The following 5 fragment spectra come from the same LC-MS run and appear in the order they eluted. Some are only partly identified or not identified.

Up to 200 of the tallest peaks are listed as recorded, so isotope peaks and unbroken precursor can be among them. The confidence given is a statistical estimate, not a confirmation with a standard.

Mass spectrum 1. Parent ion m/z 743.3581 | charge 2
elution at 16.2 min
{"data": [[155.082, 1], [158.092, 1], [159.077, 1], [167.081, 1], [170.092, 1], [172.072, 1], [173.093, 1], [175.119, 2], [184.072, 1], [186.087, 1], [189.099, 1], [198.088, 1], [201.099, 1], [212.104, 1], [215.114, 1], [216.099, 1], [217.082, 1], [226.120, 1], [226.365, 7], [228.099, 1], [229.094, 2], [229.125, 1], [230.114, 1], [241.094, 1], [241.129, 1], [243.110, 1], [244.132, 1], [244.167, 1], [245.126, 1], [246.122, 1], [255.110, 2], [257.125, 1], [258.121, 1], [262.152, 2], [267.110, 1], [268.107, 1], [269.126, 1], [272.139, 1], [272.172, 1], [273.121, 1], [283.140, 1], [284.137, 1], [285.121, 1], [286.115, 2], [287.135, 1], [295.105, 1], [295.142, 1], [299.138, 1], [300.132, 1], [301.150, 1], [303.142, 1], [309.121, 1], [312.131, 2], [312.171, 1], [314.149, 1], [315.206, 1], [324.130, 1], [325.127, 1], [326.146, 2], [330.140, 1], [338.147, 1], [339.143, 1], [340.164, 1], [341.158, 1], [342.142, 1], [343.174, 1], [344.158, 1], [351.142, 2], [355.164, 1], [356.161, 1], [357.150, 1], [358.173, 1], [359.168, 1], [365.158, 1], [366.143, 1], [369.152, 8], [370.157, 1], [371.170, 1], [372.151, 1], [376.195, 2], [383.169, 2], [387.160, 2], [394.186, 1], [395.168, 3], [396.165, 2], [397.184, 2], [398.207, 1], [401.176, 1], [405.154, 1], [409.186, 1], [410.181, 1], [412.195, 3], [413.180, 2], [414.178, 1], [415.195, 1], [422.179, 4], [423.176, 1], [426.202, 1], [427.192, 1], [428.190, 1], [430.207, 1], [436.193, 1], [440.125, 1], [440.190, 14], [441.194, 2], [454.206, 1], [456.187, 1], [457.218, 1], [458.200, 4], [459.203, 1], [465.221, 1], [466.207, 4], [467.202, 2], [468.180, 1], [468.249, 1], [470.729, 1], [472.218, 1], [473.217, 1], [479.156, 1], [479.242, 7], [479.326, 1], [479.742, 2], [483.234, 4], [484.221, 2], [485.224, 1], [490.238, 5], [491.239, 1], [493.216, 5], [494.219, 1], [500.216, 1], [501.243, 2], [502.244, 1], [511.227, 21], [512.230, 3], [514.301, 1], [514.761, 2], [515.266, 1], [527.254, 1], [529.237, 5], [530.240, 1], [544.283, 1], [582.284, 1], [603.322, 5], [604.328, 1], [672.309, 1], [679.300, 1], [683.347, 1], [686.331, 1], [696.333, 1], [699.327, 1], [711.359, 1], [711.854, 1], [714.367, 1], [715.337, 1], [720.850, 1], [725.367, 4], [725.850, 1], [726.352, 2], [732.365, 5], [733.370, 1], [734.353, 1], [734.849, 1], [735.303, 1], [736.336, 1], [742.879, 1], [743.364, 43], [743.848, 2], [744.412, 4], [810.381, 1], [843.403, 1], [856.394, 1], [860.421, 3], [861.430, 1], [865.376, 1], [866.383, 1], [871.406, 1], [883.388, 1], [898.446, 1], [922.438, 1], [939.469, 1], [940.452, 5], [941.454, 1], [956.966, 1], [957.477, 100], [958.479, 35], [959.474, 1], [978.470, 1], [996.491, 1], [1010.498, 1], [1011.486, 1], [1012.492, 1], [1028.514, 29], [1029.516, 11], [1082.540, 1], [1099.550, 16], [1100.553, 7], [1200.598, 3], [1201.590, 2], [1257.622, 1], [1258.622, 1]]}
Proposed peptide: GGGGGTAAPQELNNSR
P(correct): 0.99
PTMs: none
Matched intensity: 69%
Organism: Homo sapiens
Labelled peaks:
y1	175.119
y2	262.152
y3	376.195
y4	490.238
y5	603.322
y6	732.365
y7	860.421
y8	957.477
y8++	479.242
y9	1028.514
y9++	514.761
y10	1099.550
y11	1200.598
y12	1257.622
y14++	686.331
b3	172.072
b4	229.094
b5	286.115
b6	387.160
b7	458.200
b8	529.237
b11	883.388
y1-NH3	158.092
y2-NH3	245.126
y3-NH3	359.168
y6-NH3	715.337
y7-NH3	843.403
y8-H2O	939.469
y8-NH3	940.452
y8-NH3++	470.729
y9-H2O	1010.498
y9-NH3	1011.486
b5-H2O	268.107
b6-H2O	369.152
b7-H2O	440.190
b8-H2O	511.227
b10-H2O	736.336
b11-H2O	865.376
b12-H2O	978.470
a4	201.099
a5	258.121
a7	430.207
a8	501.243
precursor-H2O++	734.353
int(TA-H2O)	155.082
int(GT)	159.077
int(TA)	173.093
int(GGT-H2O)	198.088
int(GTA-H2O)	212.104
int(GGT)	216.099
int(PQ)	226.120
int(GTA)	230.114
int(TAA)	244.132
int(GGGT)	273.121
int(GGTA)	287.135
int(GTAA)	301.150
int(PQE)	355.164
int(APQE)	426.202
int(PQEL)	468.249
int(PQELNN)	696.333
b6-H2O M+1	370.157
b7-H2O M+1	441.194
b7 M+1	459.203
y8++ M+1	479.742
y4 M+1	491.239
a8 M+1	502.244
b8-H2O M+1	512.230
y9++ M+1	515.266
b8 M+1	530.240
y5 M+1	604.328
y6 M+1	733.370
precursor-H2O++ M+1	734.849
y7 M+1	861.430
b11-H2O M+1	866.383
y8-NH3 M+1	941.454
y8 M+1	958.479
y8 M+2	959.474
y9-NH3 M+1	1012.492
y9 M+1	1029.516
y10 M+1	1100.553
y12 M+1	1258.622

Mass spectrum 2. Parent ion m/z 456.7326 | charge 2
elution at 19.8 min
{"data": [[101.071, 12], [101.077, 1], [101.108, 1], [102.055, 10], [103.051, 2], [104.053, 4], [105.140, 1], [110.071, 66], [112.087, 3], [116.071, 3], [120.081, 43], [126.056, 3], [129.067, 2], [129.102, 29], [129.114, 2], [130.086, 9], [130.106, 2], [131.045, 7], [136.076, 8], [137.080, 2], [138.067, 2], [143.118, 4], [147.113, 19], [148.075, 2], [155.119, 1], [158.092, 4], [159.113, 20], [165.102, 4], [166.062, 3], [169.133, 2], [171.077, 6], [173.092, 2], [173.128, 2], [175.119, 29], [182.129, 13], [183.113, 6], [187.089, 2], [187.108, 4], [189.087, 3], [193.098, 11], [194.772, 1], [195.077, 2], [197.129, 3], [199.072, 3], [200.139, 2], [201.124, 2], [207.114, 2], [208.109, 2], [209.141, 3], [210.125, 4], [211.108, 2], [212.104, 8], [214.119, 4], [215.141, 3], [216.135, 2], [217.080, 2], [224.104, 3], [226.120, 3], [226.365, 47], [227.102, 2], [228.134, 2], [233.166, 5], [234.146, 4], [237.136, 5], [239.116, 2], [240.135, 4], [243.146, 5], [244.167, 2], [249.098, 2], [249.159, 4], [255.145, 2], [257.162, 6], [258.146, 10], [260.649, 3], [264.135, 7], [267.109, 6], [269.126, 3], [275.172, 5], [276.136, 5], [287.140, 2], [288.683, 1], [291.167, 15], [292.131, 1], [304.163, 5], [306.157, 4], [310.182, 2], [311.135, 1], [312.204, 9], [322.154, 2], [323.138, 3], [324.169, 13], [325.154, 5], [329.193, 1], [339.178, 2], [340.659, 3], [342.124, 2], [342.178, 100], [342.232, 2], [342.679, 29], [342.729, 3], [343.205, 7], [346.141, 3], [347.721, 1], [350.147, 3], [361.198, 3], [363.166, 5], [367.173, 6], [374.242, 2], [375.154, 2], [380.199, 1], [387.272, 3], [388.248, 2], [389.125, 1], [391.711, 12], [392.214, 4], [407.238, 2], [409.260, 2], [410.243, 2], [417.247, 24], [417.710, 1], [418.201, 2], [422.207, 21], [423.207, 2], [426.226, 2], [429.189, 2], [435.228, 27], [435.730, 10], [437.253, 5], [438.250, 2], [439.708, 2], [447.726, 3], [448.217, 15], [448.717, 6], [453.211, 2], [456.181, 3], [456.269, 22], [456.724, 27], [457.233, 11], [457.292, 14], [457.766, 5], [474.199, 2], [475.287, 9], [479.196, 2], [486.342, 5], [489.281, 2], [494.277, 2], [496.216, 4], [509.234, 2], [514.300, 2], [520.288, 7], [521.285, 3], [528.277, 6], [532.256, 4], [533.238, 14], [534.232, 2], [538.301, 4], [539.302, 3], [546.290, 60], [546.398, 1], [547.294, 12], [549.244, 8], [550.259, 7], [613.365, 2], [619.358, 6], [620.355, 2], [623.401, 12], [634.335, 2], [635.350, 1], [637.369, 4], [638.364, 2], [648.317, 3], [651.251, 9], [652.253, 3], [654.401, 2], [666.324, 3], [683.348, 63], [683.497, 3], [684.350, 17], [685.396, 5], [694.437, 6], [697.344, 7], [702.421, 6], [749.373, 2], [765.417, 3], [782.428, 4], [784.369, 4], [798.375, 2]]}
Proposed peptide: [Carbamyl]-SVHELER
P(correct): 0.85
PTMs: carbamylation on the N-terminus
Matched intensity: 39%
Organism: Homo sapiens
Labelled peaks:
y1	175.119
y2	304.163
y3	417.247
y4	546.290
y5	683.348
y5++	342.178
y6++	391.711
b1	131.045
b3	367.173
b4	496.216
y1-NH3	158.092
y4-H2O	528.277
y5-NH3	666.324
b2-H2O	212.104
a1	103.051
a3	339.178
precursor-H2O++	447.726
precursor-NH3++	448.217
int(VH-CO)	209.141
int(VH)	237.136
int(HE-CO)	239.116
int(HE-H2O)	249.098
int(HE)	267.109
int(HELE)	509.234
immonium E	102.055
immonium H	110.071
immonium R-NH3	112.087
immonium R	129.114
y5++ M+1	342.679
y6++ M+1	392.214
precursor-NH3++ M+1	448.717
y4 M+1	547.294
y5 M+1	684.350

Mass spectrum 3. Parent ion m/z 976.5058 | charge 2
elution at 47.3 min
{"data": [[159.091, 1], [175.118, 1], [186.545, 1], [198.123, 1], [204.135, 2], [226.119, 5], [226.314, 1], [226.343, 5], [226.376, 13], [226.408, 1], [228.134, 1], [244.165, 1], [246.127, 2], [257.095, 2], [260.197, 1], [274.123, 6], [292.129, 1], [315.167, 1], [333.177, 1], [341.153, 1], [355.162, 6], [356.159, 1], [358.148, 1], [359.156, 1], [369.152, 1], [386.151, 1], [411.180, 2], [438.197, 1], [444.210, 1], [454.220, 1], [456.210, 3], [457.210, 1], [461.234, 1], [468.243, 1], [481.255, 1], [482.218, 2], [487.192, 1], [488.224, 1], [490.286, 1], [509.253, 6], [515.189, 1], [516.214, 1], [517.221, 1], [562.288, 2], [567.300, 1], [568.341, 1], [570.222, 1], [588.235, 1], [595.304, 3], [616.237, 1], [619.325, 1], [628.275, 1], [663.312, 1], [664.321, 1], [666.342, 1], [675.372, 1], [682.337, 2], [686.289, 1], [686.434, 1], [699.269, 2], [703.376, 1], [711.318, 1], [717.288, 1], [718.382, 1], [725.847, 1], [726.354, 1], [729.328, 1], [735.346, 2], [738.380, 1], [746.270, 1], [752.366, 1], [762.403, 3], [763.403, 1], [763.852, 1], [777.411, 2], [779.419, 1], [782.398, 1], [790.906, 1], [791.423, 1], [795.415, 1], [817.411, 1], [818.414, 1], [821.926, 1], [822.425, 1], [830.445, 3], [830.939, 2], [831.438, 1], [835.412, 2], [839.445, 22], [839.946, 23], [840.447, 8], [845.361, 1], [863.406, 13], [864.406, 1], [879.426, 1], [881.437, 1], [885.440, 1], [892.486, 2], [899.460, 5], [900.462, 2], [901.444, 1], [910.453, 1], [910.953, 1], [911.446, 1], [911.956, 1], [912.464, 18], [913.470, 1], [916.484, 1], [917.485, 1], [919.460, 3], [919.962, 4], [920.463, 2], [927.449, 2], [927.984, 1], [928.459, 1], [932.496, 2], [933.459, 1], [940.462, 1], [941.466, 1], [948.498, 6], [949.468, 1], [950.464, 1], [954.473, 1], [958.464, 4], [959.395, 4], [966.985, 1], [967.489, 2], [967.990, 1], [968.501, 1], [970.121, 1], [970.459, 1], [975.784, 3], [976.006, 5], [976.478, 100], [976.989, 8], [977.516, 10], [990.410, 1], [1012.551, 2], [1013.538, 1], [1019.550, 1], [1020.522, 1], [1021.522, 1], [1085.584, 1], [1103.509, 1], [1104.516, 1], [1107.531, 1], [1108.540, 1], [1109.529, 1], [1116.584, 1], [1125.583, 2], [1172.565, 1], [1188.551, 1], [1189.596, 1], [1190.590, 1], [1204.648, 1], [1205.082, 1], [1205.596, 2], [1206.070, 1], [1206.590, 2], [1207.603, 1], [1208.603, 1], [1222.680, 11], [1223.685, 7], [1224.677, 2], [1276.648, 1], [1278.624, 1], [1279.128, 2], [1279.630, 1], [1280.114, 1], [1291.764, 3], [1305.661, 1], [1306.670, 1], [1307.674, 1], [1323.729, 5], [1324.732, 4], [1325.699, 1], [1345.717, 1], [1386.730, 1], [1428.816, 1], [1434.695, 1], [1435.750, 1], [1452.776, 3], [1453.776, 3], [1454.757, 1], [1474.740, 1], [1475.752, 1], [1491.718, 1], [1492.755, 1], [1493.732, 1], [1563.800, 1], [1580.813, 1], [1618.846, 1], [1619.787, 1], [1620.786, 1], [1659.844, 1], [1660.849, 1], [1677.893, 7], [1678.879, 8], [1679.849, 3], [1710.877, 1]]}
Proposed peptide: IC[Carbamidomethyl]PQETPLLHSLTQEGK picked at isotope +1
P(correct): 0.99
PTMs: carbamidomethylation on C2
Matched intensity: 34%
Organism: Homo sapiens
Labelled peaks:
y2	204.135
y3	333.177
y4	461.234
y5	562.288
y6	675.372
y7	762.403
y8	899.460
y9	1012.551
y11	1222.680
y12	1323.729
y13	1452.776
y14	1580.813
y14++	790.906
y15	1677.893
y15++	839.445
y16++	919.460
b2	274.123
b5	628.275
b6	729.328
b10	1189.596
b10++	595.304
b11	1276.648
b14	1618.846
y3-H2O	315.167
y4-NH3	444.210
y8-H2O	881.437
y11-H2O	1204.648
y13-NH3	1435.750
y13-NH3++	718.382
y14-NH3	1563.800
y14-NH3++	782.398
y15-H2O	1659.844
y15-H2O++	830.445
y16-H2O++	910.453
y16-NH3++	910.953
b6-H2O	711.318
b10-NH3	1172.565
a2	246.127
precursor-H2O++	966.985
precursor-NH3++	967.489
precursor++	976.006
int(PQE)	355.162
int(QET)	359.156
int(C[Carbamidomethyl]PQ)	386.151
int(PQET)	456.210
int(C[Carbamidomethyl]PQE)	515.189
int(PQET) M+1	457.210
y7 M+1	763.403
y15++ M+1	839.946
y15++ M+2	840.447
y8 M+1	900.462
y16++ M+1	919.962
y16++ M+2	920.463
precursor-NH3++ M+1	967.990
b10 M+1	1190.590
y11 M+1	1223.685
y12 M+1	1324.732
y13 M+1	1453.776
y15-H2O M+1	1660.849

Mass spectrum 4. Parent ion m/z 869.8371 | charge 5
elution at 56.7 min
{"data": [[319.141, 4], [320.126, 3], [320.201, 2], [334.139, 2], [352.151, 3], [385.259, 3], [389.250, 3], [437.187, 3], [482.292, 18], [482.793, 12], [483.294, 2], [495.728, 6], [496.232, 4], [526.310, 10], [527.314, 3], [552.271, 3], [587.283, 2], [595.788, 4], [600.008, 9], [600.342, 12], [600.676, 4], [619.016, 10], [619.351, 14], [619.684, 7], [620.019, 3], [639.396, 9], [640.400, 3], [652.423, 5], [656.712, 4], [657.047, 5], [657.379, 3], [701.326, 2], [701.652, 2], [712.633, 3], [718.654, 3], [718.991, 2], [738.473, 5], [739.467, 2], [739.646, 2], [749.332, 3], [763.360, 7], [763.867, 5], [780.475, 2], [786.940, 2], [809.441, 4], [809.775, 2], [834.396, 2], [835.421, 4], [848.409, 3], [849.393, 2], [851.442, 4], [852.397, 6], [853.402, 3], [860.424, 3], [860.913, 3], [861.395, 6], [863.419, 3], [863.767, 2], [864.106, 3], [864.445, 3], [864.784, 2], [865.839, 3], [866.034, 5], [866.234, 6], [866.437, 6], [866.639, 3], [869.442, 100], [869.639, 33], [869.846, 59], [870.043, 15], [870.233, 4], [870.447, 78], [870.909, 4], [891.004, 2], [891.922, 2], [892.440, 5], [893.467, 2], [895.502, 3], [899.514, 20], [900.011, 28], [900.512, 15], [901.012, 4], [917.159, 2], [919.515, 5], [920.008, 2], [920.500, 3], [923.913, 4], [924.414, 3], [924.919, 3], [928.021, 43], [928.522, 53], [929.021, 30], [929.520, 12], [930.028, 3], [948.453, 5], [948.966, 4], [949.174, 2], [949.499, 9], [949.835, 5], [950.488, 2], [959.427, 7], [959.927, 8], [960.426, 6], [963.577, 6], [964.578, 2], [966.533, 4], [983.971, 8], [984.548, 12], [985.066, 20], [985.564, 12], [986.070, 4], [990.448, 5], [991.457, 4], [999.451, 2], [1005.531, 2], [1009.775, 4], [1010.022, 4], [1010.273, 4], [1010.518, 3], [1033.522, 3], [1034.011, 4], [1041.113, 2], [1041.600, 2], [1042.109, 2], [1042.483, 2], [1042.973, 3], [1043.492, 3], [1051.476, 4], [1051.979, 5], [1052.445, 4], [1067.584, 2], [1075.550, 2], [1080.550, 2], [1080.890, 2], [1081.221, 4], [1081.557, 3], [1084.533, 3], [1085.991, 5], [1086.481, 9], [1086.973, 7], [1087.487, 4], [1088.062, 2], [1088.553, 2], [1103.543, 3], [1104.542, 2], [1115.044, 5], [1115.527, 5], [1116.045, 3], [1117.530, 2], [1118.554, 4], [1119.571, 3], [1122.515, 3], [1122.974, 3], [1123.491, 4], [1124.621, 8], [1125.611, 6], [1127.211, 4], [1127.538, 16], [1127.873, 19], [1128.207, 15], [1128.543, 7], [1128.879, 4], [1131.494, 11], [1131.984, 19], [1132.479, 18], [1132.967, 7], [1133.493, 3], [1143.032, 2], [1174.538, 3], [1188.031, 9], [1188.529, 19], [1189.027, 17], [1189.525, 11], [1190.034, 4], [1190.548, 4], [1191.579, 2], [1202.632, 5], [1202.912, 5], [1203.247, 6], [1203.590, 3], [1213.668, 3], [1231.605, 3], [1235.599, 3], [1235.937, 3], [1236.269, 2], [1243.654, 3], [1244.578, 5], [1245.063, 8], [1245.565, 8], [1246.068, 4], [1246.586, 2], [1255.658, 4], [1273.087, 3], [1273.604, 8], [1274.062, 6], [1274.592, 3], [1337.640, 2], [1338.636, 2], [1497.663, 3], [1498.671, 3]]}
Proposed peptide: C[Carbamidomethyl]FTRPQAEISFC[Carbamidomethyl]PHDAPSC[Carbamidomethyl]LLGPQNRPLEPQVLHTLR picked at isotope +3
P(correct): 0.95
PTMs: carbamidomethylation on C1, carbamidomethylation on C12 and carbamidomethylation on C19
Matched intensity: 46%
Organism: Homo sapiens
Labelled peaks:
y3	389.250
y4	526.310
y5	639.396
y5++	320.201
y6	738.473
y8	963.577
y8++	482.292
y13++	786.940
y15++	899.514
y15+++	600.008
y16++	928.021
y16+++	619.016
y17++	984.548
y17+++	656.712
y18++	1041.113
y25+++	949.174
y28+++	1080.550
b7	861.395
b8	990.448
b8++	495.728
b9	1103.543
b9++	552.271
b10++	595.788
b11	1337.640
b12	1497.663
b12++	749.332
b15++	923.913
b16++	959.427
b18++	1051.476
b18+++	701.326
b19++	1131.494
b20++	1188.031
b21++	1244.578
b22++	1273.087
b29+++	1127.211
y15-NH3++	891.004
y16-NH3++	919.515
b10-NH3++	587.283
b17-NH3++	999.451
b18-H2O++	1042.483
b19-NH3++	1122.974
precursor-NH3^5	865.839
y8++ M+1	482.793
y8++ M+2	483.294
b8++ M+1	496.232
y4 M+1	527.314
y15+++ M+1	600.342
y15+++ M+2	600.676
y16+++ M+1	619.351
y16+++ M+2	619.684
y16+++ M+3	620.019
y5 M+1	640.400
y17+++ M+1	657.047
y17+++ M+2	657.379
precursor-NH3^5 M+1	866.034
precursor-NH3^5 M+2	866.234
precursor-NH3^5 M+3	866.437
y15++ M+1	900.011
y15++ M+2	900.512
y15++ M+3	901.012
y16-NH3++ M+1	920.008
b15++ M+1	924.414
b15++ M+2	924.919
y16++ M+1	928.522
y16++ M+2	929.021
y16++ M+3	929.520
b16++ M+1	959.927
b16++ M+2	960.426
y8 M+1	964.578
b8 M+1	991.457
b18++ M+1	1051.979
y28+++ M+1	1080.890
y28+++ M+2	1081.221
y28+++ M+3	1081.557
b9 M+1	1104.542
b29+++ M+1	1127.538
b29+++ M+2	1127.873
b29+++ M+3	1128.207
b20++ M+1	1188.529
b20++ M+2	1189.027
b20++ M+3	1189.525
b11 M+1	1338.636
b12 M+1	1498.671

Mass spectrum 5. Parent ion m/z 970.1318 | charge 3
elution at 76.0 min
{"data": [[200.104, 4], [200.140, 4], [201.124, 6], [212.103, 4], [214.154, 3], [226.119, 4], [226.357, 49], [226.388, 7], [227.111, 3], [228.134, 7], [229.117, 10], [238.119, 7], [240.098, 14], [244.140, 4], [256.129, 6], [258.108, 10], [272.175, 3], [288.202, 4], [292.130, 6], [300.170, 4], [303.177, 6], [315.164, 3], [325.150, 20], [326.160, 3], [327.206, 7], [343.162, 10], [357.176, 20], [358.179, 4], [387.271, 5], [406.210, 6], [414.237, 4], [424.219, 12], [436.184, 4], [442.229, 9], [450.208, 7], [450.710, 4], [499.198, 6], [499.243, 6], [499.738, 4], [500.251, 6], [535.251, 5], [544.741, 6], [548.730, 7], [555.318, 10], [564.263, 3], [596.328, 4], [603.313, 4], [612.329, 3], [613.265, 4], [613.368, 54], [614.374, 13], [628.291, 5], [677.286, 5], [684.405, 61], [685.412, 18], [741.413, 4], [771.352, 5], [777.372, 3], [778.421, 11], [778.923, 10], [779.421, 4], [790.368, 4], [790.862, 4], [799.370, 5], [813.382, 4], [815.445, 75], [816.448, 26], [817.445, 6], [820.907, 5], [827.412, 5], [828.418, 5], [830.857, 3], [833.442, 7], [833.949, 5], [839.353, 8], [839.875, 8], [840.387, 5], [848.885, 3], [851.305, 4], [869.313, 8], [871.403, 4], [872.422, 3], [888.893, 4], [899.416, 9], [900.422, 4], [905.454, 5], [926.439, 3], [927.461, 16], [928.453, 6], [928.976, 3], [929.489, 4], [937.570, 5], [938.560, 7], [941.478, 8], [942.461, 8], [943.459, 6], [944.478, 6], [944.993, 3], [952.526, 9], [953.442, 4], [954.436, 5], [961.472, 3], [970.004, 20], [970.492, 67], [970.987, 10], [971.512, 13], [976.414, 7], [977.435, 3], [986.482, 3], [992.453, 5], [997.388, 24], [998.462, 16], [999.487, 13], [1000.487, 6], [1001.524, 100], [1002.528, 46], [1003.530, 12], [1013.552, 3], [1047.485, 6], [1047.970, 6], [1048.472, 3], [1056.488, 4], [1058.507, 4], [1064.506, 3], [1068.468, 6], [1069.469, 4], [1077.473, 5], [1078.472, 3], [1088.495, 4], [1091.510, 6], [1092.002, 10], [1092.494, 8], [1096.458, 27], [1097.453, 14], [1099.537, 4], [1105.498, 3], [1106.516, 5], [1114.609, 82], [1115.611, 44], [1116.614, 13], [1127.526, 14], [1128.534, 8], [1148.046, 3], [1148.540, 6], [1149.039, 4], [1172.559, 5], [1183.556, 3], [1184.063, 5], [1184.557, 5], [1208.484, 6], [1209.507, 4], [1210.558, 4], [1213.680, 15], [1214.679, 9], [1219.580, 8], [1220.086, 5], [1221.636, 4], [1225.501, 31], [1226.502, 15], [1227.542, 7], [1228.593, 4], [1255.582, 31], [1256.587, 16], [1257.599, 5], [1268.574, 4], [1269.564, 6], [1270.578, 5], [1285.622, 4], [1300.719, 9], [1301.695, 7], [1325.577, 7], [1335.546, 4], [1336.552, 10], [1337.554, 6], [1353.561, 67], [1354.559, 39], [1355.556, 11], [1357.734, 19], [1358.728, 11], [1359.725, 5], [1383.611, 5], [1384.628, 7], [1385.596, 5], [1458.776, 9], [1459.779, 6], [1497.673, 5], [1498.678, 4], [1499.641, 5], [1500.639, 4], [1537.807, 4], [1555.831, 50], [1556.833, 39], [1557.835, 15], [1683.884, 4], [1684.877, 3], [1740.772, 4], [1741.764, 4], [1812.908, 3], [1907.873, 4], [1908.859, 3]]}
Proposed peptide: SRWS[Phospho]GSQQVEQPTGSVLWMAPEVIR
P(correct): 0.35
Other contenders: SRWSGS[Phospho]QQVEQPTGSVLWMAPEVIR 0.35; S[Phospho]RWSGSQQVEQPTGSVLWMAPEVIR 0.25
The site of the modification is ambiguous.
Organism: Homo sapiens
Labelled peaks (top candidate):
y2	288.202
y3	387.271
y5	613.368
y6	684.405
y7	815.445
y8	1001.524
y9	1114.609
y10	1213.680
y11	1300.719
y12	1357.734
y13	1458.776
y14	1555.831
y14++	778.421
y15	1683.884
b2	244.140
b8	997.388
b8++	499.198
b9	1096.458
b9++	548.730
b10	1225.501
b11	1353.561
b11++	677.286
b17	1907.873
b17++	954.436
b18++	1047.485
y14-H2O	1537.807
y15-H2O++	833.442
b2-NH3	227.111
b4-H3PO4	499.243
b7-H3PO4	771.352
b8-H3PO4	899.416
b8-H3PO4++	450.208
b9-H3PO4++	499.738
b10-H3PO4	1127.526
b10-NH3	1208.484
b10-H3PO4++	564.263
b11-H3PO4	1255.582
b11-H2O	1335.546
b11-H3PO4++	628.291
b15-H3PO4++	799.370
b15-H2O++	839.353
b16-H2O++	888.893
b17-H3PO4++	905.454
b20-H3PO4++	1099.537
b21-H3PO4++	1148.046
a9	1068.468
int(QV-CO)	200.140
int(VE-CO)	201.124
int(QP)	226.119
int(QV)	228.134
int(VE)	229.117
int(PTG-H2O)	238.119
int(EQ-H2O)	240.098
int(PTG)	256.129
int(EQ)	258.108
int(LW-CO)	272.175
int(LW)	300.170
int(PTGS)	343.162
int(QVE)	357.176
int(PTGSV)	442.229
int(PTGSVL)	555.318
int(QVE) M+1	358.179
b8-H3PO4++ M+1	450.710
y5 M+1	614.374
y6 M+1	685.412
y14++ M+1	778.923
y14++ M+2	779.421
y7 M+1	816.448
y7 M+2	817.445
y15-H2O++ M+1	833.949
b8-H3PO4 M+1	900.422
y8 M+1	1002.528
y8 M+2	1003.530
a9 M+1	1069.469
b9 M+1	1097.453
y9 M+1	1115.611
y9 M+2	1116.614
b10-H3PO4 M+1	1128.534
b21-H3PO4++ M+1	1148.540
b21-H3PO4++ M+2	1149.039
y10 M+1	1214.679
b10 M+1	1226.502
b11-H3PO4 M+1	1256.587
b11-H3PO4 M+2	1257.599
b11 M+1	1354.559
b11 M+2	1355.556
y12 M+1	1358.728
y12 M+2	1359.725
y13 M+1	1459.779
y14 M+1	1556.833
y14 M+2	1557.835
y15 M+1	1684.877

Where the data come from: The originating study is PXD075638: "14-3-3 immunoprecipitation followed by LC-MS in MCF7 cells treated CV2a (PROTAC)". The sample was taken from Homo sapiens. The study tests whether a molecular glue-based PROTAC (CV2a), linking a 14-3-3/ERα stabilizer to a VHL ligand, stabilizes the 14-3-3/ERα complex in cells. MCF7 cells were treated with vehicle (DMSO) or 10 µM CV2a for 6 or 24 h, and endogenous 14-3-3 was immunoprecipitated and its interactors were profiled by label-free LC-MS/MS. Pan-14-3-3 antibody immunoprecipitation from 1 mg lysate on protein A/G magnetic beads, on-bead trypsin digestion, C18 desalting; nanoLC C18 50 cm, 68 min gradient, Orbitrap Exploris 480, DDA HCD positive mode. Sample details: strain: MCF7; material: cells; extract: pan-14-3-3 immunoprecipitation. Proteins were cut into peptides with trypsin. Fragmentation was carried out by HCD, with Orbitrap Exploris 480 as the instrument.